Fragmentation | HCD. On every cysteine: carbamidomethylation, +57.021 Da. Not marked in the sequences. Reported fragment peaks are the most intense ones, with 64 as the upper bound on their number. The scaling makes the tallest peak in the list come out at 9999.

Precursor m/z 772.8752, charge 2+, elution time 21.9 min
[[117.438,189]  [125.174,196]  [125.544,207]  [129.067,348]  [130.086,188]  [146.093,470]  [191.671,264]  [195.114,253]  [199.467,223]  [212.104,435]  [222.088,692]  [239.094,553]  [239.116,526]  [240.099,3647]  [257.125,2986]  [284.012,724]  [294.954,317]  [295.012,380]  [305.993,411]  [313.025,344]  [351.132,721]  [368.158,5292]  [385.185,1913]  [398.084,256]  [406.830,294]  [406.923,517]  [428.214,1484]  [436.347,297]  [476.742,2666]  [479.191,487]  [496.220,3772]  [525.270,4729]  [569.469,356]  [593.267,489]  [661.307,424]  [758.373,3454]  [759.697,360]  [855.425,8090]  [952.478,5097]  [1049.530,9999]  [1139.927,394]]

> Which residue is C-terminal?
K, that is, lysine.

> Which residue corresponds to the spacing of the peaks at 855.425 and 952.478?
Gap of 97.053 observed, consistent with residue mass 97.053 for proline (P).

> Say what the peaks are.
y_7 758.373
y_8 +P 855.425
y_8^2 428.214
y_9 +P 952.478
y_9^2 476.742
y_10 +P 1049.530
y_10^2 525.270
b_2 +(pyro)-QQ 240.099
b_3 +Q 368.158
b_4 +Q 496.220
b_5 +P 593.267
y_1-17 130.086
b_2-18 222.088
b_3-17 351.132
b_4-17 479.191
a_2 212.104
internal-PP 195.114
internal-QQ 257.125
internal-QQQ 385.185

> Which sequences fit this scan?
  (pyro)-QQQQPPPPPQDSSK (firm)

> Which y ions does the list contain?
y7, y8, y9 and y10.

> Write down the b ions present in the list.
b2, b3, b4 and b5.

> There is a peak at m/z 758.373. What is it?
Ion: y_7. m/z: 758.373. Corresponds to the last 7 residues (PPQDSSK), charge 1+.

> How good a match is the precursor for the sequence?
+5.9 ppm, based on a calculated m/z of 772.8706.